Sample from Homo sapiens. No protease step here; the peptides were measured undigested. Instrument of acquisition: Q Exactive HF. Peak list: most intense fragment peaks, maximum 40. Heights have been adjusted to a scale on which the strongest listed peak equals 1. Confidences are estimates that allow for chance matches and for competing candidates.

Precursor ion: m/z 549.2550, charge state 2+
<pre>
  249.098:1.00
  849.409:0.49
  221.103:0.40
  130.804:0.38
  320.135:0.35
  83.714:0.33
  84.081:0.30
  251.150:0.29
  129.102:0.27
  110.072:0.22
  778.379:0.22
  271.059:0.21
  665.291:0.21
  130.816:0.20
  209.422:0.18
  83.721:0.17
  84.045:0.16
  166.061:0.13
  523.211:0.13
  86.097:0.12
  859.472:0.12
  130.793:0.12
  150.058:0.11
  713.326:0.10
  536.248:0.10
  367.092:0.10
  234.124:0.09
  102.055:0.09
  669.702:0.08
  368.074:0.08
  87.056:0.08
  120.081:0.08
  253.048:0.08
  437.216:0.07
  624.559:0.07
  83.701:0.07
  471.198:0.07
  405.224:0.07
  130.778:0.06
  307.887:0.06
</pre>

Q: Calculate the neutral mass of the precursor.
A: Neutral mass = 2 × (m/z − 1.00728) = 1096.495 Da.

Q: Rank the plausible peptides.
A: [-17.0265]-QHALERETM (near certain, 99%)

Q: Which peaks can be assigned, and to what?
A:
a1 84.045
immonium L/I 86.097
immonium E 102.055
immonium H 110.072
y1 150.058
a2 221.103
b2 249.098
b3 320.135
y4 536.248
y5 665.291
y6 778.379
y7 849.409

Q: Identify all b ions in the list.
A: b2 and b3.

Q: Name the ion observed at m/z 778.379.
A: m/z 778.379 is labelled y6, which refers to the last 6 residues (LERETM), charge 1+.

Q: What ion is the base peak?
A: For m/z 249.098, the assignment is b2: the first 2 residues (QH), charge 1+.

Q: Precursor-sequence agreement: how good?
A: The error is -1.5 ppm relative to the theoretical m/z of 549.2558.